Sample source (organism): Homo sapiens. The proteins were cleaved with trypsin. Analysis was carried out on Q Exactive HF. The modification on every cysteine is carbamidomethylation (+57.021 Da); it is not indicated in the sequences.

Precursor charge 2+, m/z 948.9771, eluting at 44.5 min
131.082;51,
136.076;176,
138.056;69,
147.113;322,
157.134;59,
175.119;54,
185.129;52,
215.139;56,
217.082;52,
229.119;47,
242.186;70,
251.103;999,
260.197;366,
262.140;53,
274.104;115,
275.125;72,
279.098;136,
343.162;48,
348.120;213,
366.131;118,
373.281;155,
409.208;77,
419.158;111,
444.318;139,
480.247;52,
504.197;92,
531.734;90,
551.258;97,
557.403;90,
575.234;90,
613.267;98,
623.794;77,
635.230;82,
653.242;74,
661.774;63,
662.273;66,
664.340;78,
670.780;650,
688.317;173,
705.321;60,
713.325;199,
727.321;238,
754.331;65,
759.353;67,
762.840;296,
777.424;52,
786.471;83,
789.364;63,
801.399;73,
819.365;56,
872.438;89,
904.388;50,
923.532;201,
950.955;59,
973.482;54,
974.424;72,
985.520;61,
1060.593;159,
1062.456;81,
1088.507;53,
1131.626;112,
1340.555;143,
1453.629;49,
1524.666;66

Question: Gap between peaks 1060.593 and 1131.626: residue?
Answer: A difference of 71.033 is observed; it matches alanine (A), residue mass 71.037.

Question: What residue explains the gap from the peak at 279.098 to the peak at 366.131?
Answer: Taking the difference yields 87.033, in agreement with serine (S), residue mass 87.032.

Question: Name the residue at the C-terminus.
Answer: Lysine, K.

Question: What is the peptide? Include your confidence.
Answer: DYSADTLAHHNDIALLK, 0.99

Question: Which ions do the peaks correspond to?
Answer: a(2) = 251.103, b(12)++ = 670.780, y(2) = 260.197, y(1) = 147.113, b(14)++ = 762.840, b(13)++ = 727.321, b(3)-H2O = 348.120, y(8) = 923.532, imm. Y = 136.076, y(9) = 1060.593, y(3) = 373.281, b(12) = 1340.555, y(4) = 444.318, b(2) = 279.098, b(3) = 366.131, int. SAD = 274.104, y(10) = 1131.626, b(4)-H2O = 419.158, b(11)++ = 613.267, int. HHND = 504.197, y(5) = 557.403, y(7) = 786.471, b(6)-H2O = 635.230, b(6) = 653.242, b(9) = 974.424, int. HH = 275.125, y(2)-H2O = 242.186, b(14) = 1524.666, b(12)-NH3++ = 662.273, b(14)-NH3++ = 754.331, b(12)-H2O++ = 661.774, int. LA-CO = 157.134, int. TL = 215.139, int. DT = 217.082, int. LA = 185.129, b(13) = 1453.629, int. NDI = 343.162, int. DI = 229.119

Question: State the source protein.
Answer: Urokinase-type plasminogen activator (PLAU, P00749), residues 264 to 280.

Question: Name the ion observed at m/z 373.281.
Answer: m/z 373.281 is due to y(3), that is, the last 3 residues (LLK), charge 1+.